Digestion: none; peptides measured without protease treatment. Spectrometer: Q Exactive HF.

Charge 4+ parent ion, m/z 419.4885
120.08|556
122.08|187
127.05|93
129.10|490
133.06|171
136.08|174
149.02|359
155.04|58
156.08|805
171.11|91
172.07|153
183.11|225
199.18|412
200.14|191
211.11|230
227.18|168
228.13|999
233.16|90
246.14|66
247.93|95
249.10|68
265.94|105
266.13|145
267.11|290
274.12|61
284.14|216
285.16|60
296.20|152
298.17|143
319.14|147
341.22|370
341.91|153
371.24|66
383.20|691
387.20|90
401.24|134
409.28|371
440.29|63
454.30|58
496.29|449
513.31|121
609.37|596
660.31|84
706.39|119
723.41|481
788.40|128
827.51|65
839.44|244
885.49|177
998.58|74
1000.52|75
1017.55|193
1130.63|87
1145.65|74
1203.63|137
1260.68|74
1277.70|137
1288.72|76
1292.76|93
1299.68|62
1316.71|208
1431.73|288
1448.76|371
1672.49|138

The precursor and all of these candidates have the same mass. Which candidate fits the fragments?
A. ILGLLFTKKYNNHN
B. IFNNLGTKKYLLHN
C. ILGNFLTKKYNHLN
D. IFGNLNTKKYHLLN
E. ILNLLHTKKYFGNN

(C)
Matching b and y ions: 3 for A, 4 for B, 10 for C, 5 for D and 5 for E.

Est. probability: 99%
Annotated peaks:
mz,ion
120.08,immonium F
133.06,y1
136.08,immonium Y
199.18,a2
227.18,b2
228.13,y2-H2O
246.14,y2
285.16,int(LGN)
319.14,int(GNF)
383.20,y3
660.31,y5
788.40,y6
1000.52,y8-NH3
1017.55,y8
1130.63,y9
1260.68,y10-NH3
1277.70,y10
1431.73,y12-NH3
1448.76,y12